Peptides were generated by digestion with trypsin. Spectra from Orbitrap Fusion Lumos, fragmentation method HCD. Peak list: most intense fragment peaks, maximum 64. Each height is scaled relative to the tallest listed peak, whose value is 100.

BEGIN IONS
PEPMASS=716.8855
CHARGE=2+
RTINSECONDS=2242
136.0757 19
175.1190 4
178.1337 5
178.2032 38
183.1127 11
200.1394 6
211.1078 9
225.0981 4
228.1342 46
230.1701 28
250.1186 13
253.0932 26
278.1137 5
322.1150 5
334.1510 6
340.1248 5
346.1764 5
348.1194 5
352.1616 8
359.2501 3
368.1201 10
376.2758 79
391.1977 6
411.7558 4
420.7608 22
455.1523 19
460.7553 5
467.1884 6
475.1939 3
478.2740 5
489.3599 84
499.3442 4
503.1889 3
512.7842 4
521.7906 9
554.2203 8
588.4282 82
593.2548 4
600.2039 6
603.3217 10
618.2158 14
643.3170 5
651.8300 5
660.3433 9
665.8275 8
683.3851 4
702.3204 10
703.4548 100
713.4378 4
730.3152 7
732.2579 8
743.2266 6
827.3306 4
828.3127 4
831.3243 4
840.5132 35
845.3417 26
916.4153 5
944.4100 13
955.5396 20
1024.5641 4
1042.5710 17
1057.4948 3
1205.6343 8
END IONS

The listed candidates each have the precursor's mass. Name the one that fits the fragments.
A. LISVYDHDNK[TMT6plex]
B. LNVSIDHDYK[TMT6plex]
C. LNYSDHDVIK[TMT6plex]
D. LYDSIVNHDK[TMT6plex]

C

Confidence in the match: 99%
What each peak is:
136.08: Imm-Y
200.14: a(2)
211.11: b(2)-NH3
225.10: int. DH-CO
228.13: b(2)
230.17: intact tag
250.12: int. NY-CO
253.09: int. DH
278.11: int. NY
322.12: int. SDH-H2O
340.12: int. SDH
352.16: int. HDV
359.25: y(1)-NH3
368.12: int. DHD
376.28: y(1)
391.20: b(3)
411.76: y(5)-H2O^2+
420.76: y(5)^2+
455.15: int. SDHD
467.19: int. DHDV
478.27: y(6)^2+
489.36: y(2)
503.19: int. YSDH
512.78: y(7)-H2O^2+
521.79: y(7)^2+
588.43: y(3)
593.25: b(5)
603.32: y(8)^2+
651.83: y(9)-NH3^2+
660.34: y(9)^2+
702.32: a(6)
703.45: y(4)
730.32: b(6)
827.33: b(7)-H2O
828.31: b(7)-NH3
840.51: y(5)
845.34: b(7)
916.42: a(8)
944.41: b(8)
955.54: y(6)
1024.56: y(7)-H2O
1042.57: y(7)
1057.49: b(9)
1205.63: y(8)